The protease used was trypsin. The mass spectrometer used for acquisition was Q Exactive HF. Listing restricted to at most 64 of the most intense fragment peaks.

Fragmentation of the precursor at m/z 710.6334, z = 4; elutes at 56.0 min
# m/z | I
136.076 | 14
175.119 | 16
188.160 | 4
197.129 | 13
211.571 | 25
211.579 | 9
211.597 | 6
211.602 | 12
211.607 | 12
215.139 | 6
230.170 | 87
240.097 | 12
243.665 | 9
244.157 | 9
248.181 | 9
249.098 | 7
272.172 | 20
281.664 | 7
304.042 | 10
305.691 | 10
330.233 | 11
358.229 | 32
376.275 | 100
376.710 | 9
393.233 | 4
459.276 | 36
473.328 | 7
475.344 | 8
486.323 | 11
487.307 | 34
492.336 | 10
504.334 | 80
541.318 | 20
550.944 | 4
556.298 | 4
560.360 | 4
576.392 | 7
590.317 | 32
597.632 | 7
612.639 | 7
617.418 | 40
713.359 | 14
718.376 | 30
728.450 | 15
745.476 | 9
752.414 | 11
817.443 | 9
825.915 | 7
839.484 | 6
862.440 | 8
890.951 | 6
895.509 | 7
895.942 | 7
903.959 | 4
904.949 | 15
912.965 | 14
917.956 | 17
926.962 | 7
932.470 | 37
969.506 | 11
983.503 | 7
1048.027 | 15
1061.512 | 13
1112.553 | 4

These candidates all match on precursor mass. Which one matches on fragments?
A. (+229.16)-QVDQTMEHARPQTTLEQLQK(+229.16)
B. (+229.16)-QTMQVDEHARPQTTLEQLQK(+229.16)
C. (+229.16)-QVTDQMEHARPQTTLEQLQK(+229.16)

B = (+229.16)-QTMQVDEHARPQTTLEQLQK(+229.16).

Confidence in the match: 0.99
Marked peaks: 376.275: y1 | 230.170: intact tag | 504.334: y2 | 617.418: y3 | 932.470: b6 | 459.276: b2 | 487.307: y2-NH3 | 590.317: b3 | 358.229: b1 | 718.376: b4 | 917.956: b14-H2O++ | 728.450: y4-NH3 | 1048.027: b16++ | 713.359: b10++ | 197.129: internal TL-H2O | 1061.512: b7 | 330.233: a1 | 486.323: y2-H2O | 244.157: y2-NH3++ | 817.443: b5 | 745.476: y4 | 983.503: b15++ | 926.962: b14++ | 825.915: b12++ | 215.139: internal TL | 550.944: b12+++